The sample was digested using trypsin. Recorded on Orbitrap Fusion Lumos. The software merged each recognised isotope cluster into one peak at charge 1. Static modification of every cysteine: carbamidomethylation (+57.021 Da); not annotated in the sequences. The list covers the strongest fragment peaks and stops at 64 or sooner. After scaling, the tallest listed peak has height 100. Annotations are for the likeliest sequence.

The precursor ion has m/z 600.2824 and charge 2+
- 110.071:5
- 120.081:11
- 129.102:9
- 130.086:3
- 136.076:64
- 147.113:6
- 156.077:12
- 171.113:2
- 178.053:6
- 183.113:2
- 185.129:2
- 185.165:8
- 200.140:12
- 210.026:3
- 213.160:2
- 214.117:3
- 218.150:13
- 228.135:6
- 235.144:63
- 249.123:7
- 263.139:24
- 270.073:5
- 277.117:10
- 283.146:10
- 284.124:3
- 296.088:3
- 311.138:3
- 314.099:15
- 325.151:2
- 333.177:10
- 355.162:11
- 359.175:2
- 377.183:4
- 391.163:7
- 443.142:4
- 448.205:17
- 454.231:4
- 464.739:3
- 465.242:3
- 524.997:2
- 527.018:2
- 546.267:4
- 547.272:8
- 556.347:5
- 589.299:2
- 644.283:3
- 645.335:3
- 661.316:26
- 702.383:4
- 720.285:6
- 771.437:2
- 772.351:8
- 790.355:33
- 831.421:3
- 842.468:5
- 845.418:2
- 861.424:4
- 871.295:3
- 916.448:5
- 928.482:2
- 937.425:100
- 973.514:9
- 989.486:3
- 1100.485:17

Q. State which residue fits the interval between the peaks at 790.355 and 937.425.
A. The gap equals 147.070 and corresponds to phenylalanine (F), which has a residue mass of 147.068.

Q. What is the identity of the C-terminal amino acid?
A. K = lysine.

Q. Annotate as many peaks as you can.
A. 147.113 is y1 | 218.150 is y2 | 333.177 is y3 | 448.205 is y4 | 547.272 is y5 | 661.316 is y6 | 790.355 is y7 | 937.425 is y8 | 1100.485 is y9 | 263.139 is b2 | 129.102 is y1-H2O | 130.086 is y1-NH3 | 200.140 is y2-H2O | 644.283 is y6-NH3 | 772.351 is y7-H2O | 235.144 is a2 | 214.117 is NV internal | 249.123 is FE-CO internal | 277.117 is FE internal | 283.146 is YF-CO internal | 311.138 is YF internal | 391.163 is FEN internal | 120.081 is immonium F | 136.076 is immonium Y

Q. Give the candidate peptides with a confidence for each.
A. VYFENVDDAK
P(correct): 99%
Alternatives: -

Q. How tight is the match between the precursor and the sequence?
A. The expected m/z is 600.2826, making the error -0.3 ppm.